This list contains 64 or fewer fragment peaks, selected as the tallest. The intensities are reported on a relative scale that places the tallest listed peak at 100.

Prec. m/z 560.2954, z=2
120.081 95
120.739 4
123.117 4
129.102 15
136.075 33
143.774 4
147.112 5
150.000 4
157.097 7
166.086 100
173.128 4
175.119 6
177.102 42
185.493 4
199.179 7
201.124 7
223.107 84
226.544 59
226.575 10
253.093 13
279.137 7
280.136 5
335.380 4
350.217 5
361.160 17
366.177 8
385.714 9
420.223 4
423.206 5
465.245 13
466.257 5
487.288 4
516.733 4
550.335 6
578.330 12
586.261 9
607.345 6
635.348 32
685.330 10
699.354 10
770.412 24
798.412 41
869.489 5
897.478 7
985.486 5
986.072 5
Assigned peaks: y(1) +F 166.086, y(2) +G 223.107, b(3) +VLH 350.217, b(4) +D 465.245, b(5) +L 578.330, b(6) +G 635.348, b(7) +Y 798.412, b(8) +V 897.478, a(5) 550.335, a(8) 869.489, int VG-CO 129.102, int VG 157.097, int HD 253.093, int LHD 366.177, imm. F 120.081, imm. Y 136.075
Match: VLHDLGYVGF
Conf.: 99%
Monoisotopic mass: 1118.5760 Da
Precursor mass error: +0.2 ppm
Explained intensity: 62%
Cleavages seen: 7 of 9
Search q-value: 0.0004
Protein match: Leucine--tRNA ligase (leuS, A0ABX5QTT4)
Location: 550-559
Protein's organism: Fervidobacterium changbaicum
Order not shown by the fragments: V1-H3

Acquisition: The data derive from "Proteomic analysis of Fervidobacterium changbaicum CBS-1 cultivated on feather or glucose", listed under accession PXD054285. Species of origin: Fervidobacterium changbaicum. Recorded for this sample: strain: CBS-1; genome: CP026721. Proteolytic enzyme: trypsin. Data were collected on Orbitrap Exploris 480.